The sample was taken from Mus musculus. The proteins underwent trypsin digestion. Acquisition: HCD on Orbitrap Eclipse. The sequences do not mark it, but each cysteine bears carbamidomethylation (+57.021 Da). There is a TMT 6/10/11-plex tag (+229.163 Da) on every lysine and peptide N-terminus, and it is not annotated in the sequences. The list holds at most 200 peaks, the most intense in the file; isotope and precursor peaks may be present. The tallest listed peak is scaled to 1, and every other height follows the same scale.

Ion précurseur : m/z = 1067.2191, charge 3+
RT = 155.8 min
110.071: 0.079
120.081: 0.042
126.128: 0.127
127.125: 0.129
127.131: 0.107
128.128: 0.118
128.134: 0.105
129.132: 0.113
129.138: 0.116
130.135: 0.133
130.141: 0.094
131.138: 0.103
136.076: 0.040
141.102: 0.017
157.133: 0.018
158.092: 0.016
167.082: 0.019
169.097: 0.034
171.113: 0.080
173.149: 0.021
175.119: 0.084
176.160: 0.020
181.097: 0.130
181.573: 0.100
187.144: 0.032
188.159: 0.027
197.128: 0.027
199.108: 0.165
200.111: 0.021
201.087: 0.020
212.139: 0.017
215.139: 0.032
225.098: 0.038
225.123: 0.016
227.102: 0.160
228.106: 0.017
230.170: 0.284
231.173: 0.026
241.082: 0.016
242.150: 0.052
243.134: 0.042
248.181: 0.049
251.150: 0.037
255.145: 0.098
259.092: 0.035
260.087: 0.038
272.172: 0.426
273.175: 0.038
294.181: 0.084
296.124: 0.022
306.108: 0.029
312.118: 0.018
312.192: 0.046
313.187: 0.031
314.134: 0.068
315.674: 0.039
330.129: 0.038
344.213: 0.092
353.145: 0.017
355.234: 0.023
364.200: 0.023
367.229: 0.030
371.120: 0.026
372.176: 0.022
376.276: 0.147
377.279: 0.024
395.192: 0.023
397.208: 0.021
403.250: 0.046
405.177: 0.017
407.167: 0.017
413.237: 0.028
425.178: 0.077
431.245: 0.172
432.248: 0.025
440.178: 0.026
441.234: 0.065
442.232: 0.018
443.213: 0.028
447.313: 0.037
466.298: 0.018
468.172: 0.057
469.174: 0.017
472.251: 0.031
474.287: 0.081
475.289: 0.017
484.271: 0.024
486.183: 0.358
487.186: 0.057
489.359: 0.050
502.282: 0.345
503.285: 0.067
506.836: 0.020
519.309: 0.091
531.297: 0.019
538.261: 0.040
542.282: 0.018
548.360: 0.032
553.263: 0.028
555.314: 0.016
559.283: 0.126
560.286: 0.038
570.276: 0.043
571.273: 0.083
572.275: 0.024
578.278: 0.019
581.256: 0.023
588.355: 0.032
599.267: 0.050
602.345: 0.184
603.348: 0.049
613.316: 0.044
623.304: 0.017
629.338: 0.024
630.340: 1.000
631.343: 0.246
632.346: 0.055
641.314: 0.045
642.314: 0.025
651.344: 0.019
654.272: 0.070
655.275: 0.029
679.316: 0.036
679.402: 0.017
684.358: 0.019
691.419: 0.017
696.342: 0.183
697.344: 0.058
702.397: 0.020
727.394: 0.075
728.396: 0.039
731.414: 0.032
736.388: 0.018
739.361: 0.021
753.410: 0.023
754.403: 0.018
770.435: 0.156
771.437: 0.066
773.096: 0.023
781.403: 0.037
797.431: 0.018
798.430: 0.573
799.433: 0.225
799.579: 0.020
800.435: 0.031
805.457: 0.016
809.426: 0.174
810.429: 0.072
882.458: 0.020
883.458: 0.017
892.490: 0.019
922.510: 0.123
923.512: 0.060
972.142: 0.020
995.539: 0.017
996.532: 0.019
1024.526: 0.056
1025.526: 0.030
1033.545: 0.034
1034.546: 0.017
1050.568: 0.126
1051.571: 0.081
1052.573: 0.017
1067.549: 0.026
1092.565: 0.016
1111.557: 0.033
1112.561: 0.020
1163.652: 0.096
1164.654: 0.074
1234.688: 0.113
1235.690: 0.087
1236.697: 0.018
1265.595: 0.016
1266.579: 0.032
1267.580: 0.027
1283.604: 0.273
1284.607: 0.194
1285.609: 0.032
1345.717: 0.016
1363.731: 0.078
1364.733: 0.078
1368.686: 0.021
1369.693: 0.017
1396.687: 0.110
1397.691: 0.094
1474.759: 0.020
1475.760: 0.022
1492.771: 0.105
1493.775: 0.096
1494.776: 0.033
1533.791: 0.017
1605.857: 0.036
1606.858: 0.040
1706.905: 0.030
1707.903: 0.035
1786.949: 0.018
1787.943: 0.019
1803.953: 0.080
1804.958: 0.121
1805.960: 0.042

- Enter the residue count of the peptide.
  Length: 28 residues.

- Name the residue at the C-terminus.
  R = arginine.

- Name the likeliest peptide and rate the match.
  NSAQPAPESGDLPTIEEALQIIHSAEPR, confident, 99%

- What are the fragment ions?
  110.071 imm. H, 126.128 tag reporter, 127.125 tag reporter, 127.131 tag reporter, 128.128 tag reporter, 128.134 tag reporter, 129.132 tag reporter, 129.138 tag reporter, 130.135 tag reporter, 130.141 tag reporter, 131.138 tag reporter, 141.102 int(PA-CO), 158.092 y1-NH3, 169.097 int(PA), 171.113 int(PT-CO), 175.119 y1, 181.097 int(PT-H2O), 187.144 int(TI-CO), 197.128 int(TI-H2O), 199.108 int(PT), 200.111 int(PT) 13C, 201.087 int(EA), 215.139 int(TI), 225.098 int(HS), 225.123 int(IE-H2O), 227.102 int(PE), 228.106 int(PE) 13C, 230.170 whole tag, 231.173 whole tag 13C, 241.082 int(EE-H2O), 242.150 int(LQ), 243.134 int(IE), 251.150 int(IH), 255.145 y2-NH3, 259.092 int(EE), 260.087 int(SGD), 272.172 y2, 273.175 y2 13C, 294.181 int(LPT-H2O), 296.124 int(PES-H2O), 312.118 int(EEA-H2O), 312.192 int(LPT), 313.187 int(ALQ), 314.134 int(PES), 330.129 int(EEA), 344.213 b1, 355.234 int(LQI), 372.176 int(IEE), 395.192 int(PAPE), 403.250 a2, 413.237 b2-H2O, 425.178 int(HSAE), 431.245 b2, 432.248 b2 13C, 441.234 int(PTIE), 442.232 int(EALQ), 443.213 int(IEEA), 472.251 y4, 474.287 a3, 475.289 a3 13C, 484.271 b3-H2O, 486.183 int(PESGD), 487.186 int(PESGD) 13C, 502.282 b3, 503.285 b3 13C, 559.283 y5, 560.286 y5 13C, 570.276 int(PTIEE), 599.267 int(PESGDL), 602.345 a4, 603.348 a4 13C, 613.316 b4-NH3, 630.340 b4, 631.343 b4 13C, 632.346 b4 13C2, 641.314 int(PTIEEA), 642.314 int(PTIEEA) 13C, 679.316 y6-NH3, 696.342 y6, 697.344 y6 13C, 727.394 b5, 728.396 b5 13C, 770.435 a6, 771.437 a6 13C, 781.403 b6-NH3, 798.430 b6, 799.433 b6 13C, 800.435 b6 13C2, 809.426 y7, 810.429 y7 13C, 922.510 y8, 923.512 y8 13C, 996.532 a8, 1024.526 b8, 1025.526 b8 13C, 1033.545 y9-NH3, 1034.546 y9-NH3 13C, 1050.568 y9, 1051.571 y9 13C, 1052.573 y9 13C2, 1111.557 b9, 1112.561 b9 13C, 1163.652 y10, 1164.654 y10 13C, 1234.688 y11, 1235.690 y11 13C, 1236.697 y11 13C2, 1265.595 b11-H2O, 1266.579 b11-NH3, 1267.580 b11-NH3 13C, 1283.604 b11, 1284.607 b11 13C, 1285.609 b11 13C2, 1345.717 y12-H2O, 1363.731 y12, 1364.733 y12 13C, 1368.686 a12, 1369.693 a12 13C, 1396.687 b12, 1397.691 b12 13C, 1474.759 y13-H2O, 1475.760 y13-H2O 13C, 1492.771 y13, 1493.775 y13 13C, 1494.776 y13 13C2, 1605.857 y14, 1606.858 y14 13C, 1706.905 y15, 1707.903 y15 13C, 1803.953 y16, 1804.958 y16 13C, 1805.960 y16 13C2

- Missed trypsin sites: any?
  None were missed.

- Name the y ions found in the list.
  y1, y2, y4, y5, y6, y7, y8, y9, y10, y11, y12, y13, y14, y15 and y16.